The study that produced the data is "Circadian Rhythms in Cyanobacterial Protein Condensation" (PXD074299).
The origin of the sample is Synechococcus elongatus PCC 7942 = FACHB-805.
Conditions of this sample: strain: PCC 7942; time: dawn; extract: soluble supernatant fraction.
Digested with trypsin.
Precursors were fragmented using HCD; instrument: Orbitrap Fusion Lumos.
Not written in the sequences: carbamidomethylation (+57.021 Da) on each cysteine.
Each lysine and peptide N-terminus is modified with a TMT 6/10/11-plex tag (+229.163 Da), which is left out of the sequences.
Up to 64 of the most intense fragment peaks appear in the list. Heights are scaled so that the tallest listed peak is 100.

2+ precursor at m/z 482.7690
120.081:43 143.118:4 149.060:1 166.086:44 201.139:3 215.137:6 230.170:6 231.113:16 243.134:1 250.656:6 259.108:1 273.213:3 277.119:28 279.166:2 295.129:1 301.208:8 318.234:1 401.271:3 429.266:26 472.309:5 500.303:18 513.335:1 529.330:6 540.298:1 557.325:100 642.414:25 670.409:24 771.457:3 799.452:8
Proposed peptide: AQAGIEF (confidence 0.99)
Modified residues: only the fixed ones
Formula: C41[13C]4H70N9[15N]O13
Calculated monoisotopic mass: 963.5228 Da
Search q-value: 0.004
Residues whose order the peaks leave open: none
Fragment annotation: [(120.081, "immonium F"), (166.086, "y1"), (215.137, "internal-IE-CO"), (230.170, "whole tag"), (243.134, "internal-IE"), (273.213, "a1"), (277.119, "y2-H2O"), (295.129, "y2"), (301.208, "b1"), (401.271, "a2"), (429.266, "b2"), (472.309, "a3"), (500.303, "b3"), (529.330, "a4"), (540.298, "b4-NH3"), (557.325, "b4"), (642.414, "a5"), (670.409, "b5"), (771.457, "a6"), (799.452, "b6")]